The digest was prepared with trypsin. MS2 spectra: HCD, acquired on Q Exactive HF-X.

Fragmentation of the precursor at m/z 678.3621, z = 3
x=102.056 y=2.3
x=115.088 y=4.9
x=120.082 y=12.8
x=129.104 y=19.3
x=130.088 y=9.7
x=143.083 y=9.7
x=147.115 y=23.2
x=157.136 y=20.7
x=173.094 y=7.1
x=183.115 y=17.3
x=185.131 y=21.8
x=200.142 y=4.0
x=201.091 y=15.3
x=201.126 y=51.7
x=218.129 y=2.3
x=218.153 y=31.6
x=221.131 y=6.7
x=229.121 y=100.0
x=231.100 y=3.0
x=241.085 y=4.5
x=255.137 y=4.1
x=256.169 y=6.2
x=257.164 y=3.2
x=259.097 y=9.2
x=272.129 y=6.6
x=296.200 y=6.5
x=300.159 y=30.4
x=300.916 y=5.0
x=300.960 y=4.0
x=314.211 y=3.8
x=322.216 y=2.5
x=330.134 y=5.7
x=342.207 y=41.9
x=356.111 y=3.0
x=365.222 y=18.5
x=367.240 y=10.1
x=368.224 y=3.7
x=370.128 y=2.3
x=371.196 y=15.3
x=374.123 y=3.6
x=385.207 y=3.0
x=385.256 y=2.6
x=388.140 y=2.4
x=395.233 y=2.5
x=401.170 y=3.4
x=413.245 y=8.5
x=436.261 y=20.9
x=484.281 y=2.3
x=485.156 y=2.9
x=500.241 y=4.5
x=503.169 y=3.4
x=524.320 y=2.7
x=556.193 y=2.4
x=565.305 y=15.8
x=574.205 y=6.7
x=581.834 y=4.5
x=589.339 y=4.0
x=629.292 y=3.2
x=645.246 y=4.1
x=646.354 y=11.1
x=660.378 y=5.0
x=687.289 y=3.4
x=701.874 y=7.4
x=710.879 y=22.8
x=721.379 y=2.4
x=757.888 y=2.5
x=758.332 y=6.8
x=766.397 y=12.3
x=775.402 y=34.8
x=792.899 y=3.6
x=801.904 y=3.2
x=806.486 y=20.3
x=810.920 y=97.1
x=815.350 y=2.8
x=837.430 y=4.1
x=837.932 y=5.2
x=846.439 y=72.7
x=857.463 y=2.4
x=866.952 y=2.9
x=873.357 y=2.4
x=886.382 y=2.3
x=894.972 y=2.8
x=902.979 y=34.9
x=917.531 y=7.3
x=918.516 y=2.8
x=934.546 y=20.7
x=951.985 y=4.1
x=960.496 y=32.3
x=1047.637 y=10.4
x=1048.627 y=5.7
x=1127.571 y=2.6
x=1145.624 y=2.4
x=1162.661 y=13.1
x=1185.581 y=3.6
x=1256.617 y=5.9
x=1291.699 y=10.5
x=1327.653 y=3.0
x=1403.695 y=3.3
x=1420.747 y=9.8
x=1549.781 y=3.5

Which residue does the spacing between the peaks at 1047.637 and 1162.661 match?
Peak-to-peak difference 115.024; matches aspartate (D), residue mass 115.027.

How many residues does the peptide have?
18 amino acid residues.

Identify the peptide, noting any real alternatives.
  IDLAAEEEDIQKLEAFAK: very strong, 99%

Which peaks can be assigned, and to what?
{"229.121": "b2+", "810.920": "y14++", "846.439": "y15++", "201.126": "a2+", "342.207": "b3+", "902.979": "y16++", "775.402": "y13++", "960.496": "y17++", "218.153": "y2+", "300.159": "int. DLA", "147.115": "y1+", "710.879": "y12++", "185.131": "int. LA", "436.261": "y4+", "934.546": "y8+", "157.136": "int. LA-CO", "806.486": "y7+", "129.104": "y1-H2O+", "365.222": "y3+", "183.115": "y3++", "565.305": "y5+", "201.091": "int. AE", "371.196": "int. DLAA", "1162.661": "y10+", "120.082": "F immonium", "766.397": "y13-H2O++", "646.354": "y11++", "1291.699": "y11+", "1047.637": "y9+", "1420.747": "y12+", "143.083": "int. AA", "130.088": "y1-NH3+", "259.097": "int. EE", "413.245": "b4+", "701.874": "y12-H2O++", "173.094": "int. AE-CO", "272.129": "int. AAE", "256.169": "int. LAA", "330.134": "int. AEE", "837.932": "y15-NH3++", "660.378": "y6-H2O+", "115.088": "int. AA-CO", "581.834": "y10++", "241.085": "int. EE-H2O", "837.430": "y15-H2O++", "951.985": "y17-NH3++", "200.142": "y2-H2O+", "314.211": "a3+", "374.123": "int. EED", "1549.781": "y13+", "401.170": "int. AAEE", "503.169": "int. EEED", "257.164": "int. QK", "231.100": "int. EE-CO", "356.111": "int. EED-H2O", "524.320": "y9++", "395.233": "b4-H2O+", "1145.624": "y10-NH3+", "388.140": "int. EEE", "102.056": "E immonium", "484.281": "b5+", "370.128": "int. EEE-H2O"}

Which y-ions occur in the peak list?
y1, y2, y3, y4, y5, y7, y8, y9, y10, y11, y12, y13, y14, y15, y16 and y17.

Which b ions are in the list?
b2, b3, b4 and b5.